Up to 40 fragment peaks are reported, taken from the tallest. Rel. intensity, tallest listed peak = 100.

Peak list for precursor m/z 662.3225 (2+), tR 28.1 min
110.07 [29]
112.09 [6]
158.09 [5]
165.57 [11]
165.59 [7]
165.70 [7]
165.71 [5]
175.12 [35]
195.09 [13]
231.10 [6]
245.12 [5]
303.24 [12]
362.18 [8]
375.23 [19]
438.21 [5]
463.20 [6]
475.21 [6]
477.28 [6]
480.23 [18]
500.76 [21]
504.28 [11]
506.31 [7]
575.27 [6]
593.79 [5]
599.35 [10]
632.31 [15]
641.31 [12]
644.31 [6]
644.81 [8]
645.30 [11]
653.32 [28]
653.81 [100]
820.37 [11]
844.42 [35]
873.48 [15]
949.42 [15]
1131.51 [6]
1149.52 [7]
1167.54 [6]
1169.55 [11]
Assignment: HGERPGGEELSR [0.99]
Modified residues: none
Theoretical neutral mass: 1322.6327 Da
Error: -1.7 ppm
Explained intensity: 72%
Bond coverage: 7 of 11
Protein: rRNA methyltransferase 1, mitochondrial (MRM1, Q6IN84)
Protein's organism: Homo sapiens
Precursor neutral mass: 1322.630 Da
Residues whose order the peaks leave open: P5-E8, L10-S11
Annotated peaks:
m/z 653.81: prec-NH3++
m/z 175.12: y1
m/z 844.42: y8
m/z 110.07: imm. H
m/z 653.32: prec-H2O++
m/z 500.76: y9++
m/z 375.23: y3
m/z 480.23: b4
m/z 949.42: b9
m/z 195.09: b2
m/z 820.37: b8
m/z 1169.55: y11-NH3
m/z 504.28: y4
m/z 1149.52: b11
m/z 1131.51: b11-H2O
m/z 463.20: b4-NH3
m/z 475.21: b9++
m/z 575.27: b11++
m/z 112.09: imm. R-NH3
m/z 593.79: y11++
m/z 158.09: y1-NH3
m/z 245.12: y2-NH3

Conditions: Source species: Homo sapiens. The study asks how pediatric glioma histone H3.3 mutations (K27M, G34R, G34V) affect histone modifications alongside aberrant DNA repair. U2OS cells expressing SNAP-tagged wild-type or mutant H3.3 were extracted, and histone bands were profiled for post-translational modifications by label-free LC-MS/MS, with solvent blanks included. Experimental condition: strain: U2OS; material: cells (histone gel bands from total extract). Cleavage enzyme: trypsin. Which instrument and fragmentation? Q Exactive HF and HCD.